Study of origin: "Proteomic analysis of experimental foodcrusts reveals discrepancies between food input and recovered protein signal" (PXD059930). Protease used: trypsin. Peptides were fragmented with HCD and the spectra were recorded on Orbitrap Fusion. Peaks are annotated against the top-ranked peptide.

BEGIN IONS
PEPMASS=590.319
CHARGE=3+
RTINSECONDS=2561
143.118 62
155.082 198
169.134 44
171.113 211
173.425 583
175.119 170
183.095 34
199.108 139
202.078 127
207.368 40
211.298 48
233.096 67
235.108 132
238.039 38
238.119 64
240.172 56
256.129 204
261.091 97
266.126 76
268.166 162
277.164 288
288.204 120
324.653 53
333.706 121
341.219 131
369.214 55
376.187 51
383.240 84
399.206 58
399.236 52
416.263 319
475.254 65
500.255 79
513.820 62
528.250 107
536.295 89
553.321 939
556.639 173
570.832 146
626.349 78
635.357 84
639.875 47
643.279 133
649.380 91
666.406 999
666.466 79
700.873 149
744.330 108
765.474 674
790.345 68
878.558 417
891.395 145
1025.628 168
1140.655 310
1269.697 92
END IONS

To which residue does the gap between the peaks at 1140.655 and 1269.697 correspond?
The residue matching the gap of 129.042 is glutamate (E), residue mass 129.043.

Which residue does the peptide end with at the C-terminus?
Residue: arginine (R).

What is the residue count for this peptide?
It contains 15 residues.

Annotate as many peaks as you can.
[(666.406, "y(5)"), (553.321, "y(4)"), (765.474, "y(6)"), (878.558, "y(7)"), (416.263, "y(3)"), (1140.655, "y(9)"), (277.164, "y(4)++"), (171.113, "a(2)"), (256.129, "b(3)"), (155.082, "internal-PG"), (556.639, "y(14)+++"), (175.119, "y(1)"), (1025.628, "y(8)"), (268.166, "internal-PGL"), (700.873, "y(11)++"), (570.832, "y(9)++"), (891.395, "b(8)"), (199.108, "b(2)"), (643.279, "internal-PGLMEN[+0.9840]"), (341.219, "a(4)"), (333.706, "y(5)++"), (288.204, "y(2)"), (744.330, "b(7)"), (528.250, "internal-PGLME"), (261.091, "internal-ME"), (1269.697, "y(10)"), (649.380, "y(5)-NH3"), (536.295, "y(4)-NH3"), (383.240, "y(6)++"), (635.357, "y(10)++"), (500.255, "b(5)"), (626.349, "y(10)-H2O++"), (266.126, "internal-HQ"), (233.096, "internal-ME-CO"), (475.254, "internal-N[+0.9840]FLV"), (238.119, "b(3)-H2O"), (399.206, "internal-PGLM"), (369.214, "b(4)"), (399.236, "y(3)-NH3"), (376.187, "internal-N[+0.9840]FL")]

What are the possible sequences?
TPGLMEN[+0.9840]FLVIHQLR
Est. probability: 98%